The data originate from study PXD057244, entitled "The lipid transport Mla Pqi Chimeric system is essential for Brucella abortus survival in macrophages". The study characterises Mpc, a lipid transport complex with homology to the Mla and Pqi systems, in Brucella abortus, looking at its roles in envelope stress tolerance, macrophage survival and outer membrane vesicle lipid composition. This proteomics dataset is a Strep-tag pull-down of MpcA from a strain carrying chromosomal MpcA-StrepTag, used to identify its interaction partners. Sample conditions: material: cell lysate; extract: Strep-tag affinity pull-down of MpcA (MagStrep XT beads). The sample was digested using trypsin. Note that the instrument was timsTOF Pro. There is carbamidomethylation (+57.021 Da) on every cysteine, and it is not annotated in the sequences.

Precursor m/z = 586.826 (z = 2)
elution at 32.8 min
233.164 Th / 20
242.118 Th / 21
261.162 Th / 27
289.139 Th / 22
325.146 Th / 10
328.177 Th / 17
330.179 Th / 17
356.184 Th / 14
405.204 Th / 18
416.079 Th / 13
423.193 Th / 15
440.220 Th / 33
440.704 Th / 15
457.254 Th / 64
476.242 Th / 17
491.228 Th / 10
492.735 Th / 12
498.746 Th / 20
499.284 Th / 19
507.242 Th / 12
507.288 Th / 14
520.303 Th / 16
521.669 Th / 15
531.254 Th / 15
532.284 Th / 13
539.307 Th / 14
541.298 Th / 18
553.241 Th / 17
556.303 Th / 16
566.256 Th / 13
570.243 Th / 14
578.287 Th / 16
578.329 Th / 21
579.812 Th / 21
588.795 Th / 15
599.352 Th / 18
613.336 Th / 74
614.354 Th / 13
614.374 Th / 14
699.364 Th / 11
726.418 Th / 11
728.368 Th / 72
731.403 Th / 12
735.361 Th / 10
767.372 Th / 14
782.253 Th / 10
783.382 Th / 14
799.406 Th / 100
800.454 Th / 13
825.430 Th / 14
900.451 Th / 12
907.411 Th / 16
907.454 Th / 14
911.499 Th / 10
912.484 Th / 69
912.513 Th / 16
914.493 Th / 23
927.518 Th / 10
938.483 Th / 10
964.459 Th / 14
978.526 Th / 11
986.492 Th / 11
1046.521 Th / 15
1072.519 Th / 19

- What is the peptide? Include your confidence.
  FLIAN[+0.9840]GVPANR, firm

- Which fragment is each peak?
  233.164	a2+
261.162	b2+
440.220	y4-NH3+
457.254	y4+
613.336	y6+
699.364	b7-NH3+
728.368	y7+
799.406	y8+
912.484	y9+

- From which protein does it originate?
  OmpA family protein (BruAb1_1699, Q57BG6), residues 299 to 309.